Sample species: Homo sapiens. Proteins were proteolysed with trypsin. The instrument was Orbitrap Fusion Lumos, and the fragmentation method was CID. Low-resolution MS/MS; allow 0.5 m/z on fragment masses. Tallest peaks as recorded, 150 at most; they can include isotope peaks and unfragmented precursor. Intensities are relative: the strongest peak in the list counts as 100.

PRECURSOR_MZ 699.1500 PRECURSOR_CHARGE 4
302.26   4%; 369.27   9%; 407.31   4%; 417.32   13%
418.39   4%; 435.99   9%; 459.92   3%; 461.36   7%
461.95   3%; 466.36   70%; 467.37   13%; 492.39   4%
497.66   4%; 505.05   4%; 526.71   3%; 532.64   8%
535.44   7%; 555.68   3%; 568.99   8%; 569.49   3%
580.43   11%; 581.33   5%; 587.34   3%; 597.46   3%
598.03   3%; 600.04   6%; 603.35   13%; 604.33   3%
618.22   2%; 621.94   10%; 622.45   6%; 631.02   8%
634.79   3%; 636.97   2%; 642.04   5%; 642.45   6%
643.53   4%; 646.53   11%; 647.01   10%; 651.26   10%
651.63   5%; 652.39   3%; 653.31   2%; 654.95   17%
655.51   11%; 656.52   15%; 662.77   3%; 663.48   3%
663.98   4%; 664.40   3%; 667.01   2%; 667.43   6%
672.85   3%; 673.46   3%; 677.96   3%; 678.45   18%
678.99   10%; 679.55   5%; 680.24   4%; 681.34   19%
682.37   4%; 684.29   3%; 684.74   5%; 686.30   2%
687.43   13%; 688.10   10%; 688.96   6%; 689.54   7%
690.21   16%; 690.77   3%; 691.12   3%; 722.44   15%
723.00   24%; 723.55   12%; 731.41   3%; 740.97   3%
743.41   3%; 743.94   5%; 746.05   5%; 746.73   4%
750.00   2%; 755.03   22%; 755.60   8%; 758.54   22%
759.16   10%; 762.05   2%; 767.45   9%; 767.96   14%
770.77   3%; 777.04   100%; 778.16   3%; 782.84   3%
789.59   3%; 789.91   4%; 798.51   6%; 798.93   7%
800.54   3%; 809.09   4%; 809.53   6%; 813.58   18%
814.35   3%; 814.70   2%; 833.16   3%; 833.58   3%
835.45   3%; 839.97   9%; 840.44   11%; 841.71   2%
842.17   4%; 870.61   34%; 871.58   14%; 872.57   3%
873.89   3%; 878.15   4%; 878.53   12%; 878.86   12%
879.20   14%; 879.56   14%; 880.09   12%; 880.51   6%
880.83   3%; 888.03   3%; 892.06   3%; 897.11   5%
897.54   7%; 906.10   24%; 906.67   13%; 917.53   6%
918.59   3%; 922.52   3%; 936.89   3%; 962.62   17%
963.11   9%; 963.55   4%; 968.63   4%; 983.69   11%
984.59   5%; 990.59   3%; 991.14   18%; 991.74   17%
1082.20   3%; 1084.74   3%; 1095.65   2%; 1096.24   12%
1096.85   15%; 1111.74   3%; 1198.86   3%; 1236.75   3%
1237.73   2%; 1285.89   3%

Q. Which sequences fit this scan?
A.
  (tmtpro)-K(tmtpro)LASQGDSISSQLGPIHPPPR [very strong, 99%]

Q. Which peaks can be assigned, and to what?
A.
m/z 369.27: y3
m/z 435.99: y8^2
m/z 466.36: y4
m/z 467.37: y4 13C
m/z 603.35: y5
m/z 604.33: y5 13C
m/z 654.95: b7^2
m/z 755.03: b9^2
m/z 777.04: b17^3
m/z 813.58: y7
m/z 870.61: y8
m/z 871.58: y8 13C
m/z 906.10: b12^2
m/z 962.62: b13^2
m/z 983.69: y9
m/z 984.59: y9 13C
m/z 991.14: b14^2
m/z 1096.24: b16^2
m/z 1111.74: y10

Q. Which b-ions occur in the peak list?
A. b7, b9, b12, b13, b14, b16 and b17.

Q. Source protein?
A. Far upstream element-binding protein 2 (KHSRP, Q92945), residues 122 to 142.